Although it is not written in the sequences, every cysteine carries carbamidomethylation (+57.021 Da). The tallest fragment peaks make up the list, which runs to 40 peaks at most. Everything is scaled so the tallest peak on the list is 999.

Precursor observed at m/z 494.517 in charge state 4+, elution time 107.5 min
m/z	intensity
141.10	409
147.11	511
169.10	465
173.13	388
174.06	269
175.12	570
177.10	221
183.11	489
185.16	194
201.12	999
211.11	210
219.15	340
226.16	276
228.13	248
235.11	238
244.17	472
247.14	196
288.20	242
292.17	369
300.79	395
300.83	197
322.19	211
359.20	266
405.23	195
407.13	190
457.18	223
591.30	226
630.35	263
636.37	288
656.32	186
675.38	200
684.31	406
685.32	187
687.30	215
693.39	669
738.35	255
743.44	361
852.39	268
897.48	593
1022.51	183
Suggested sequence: LNDGHFIPALGFGTYKPK
Match probability: 0.90
PTMs: none; Monoisotopic mass: 1974.0363 Da; Bond coverage: 7 of 17; Stretches of unproven order: L1-N2, D3-F6, I7-L10, G11-F12, T14-K16
Annotated peaks:
ion	m/z
y1	147.11
b2-NH3	211.11
y2-H2O	226.16
b2	228.13
y2	244.17
internal-DGHF	457.18
y5	636.37
a6	656.32
y6-H2O	675.38
b6	684.31
y6	693.39
y8	897.48

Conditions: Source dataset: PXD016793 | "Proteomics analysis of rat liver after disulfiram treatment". Taxon: Rattus norvegicus. The sample: strain: Sprague-Dawley; material: liver; treatment: none (standard diet alone); dose: 0 mg/kg body weight; medium: standard diet; time: 12 weeks. Enzyme used for proteolysis: trypsin. Peptides were fragmented with HCD and the spectra were recorded on Q Exactive.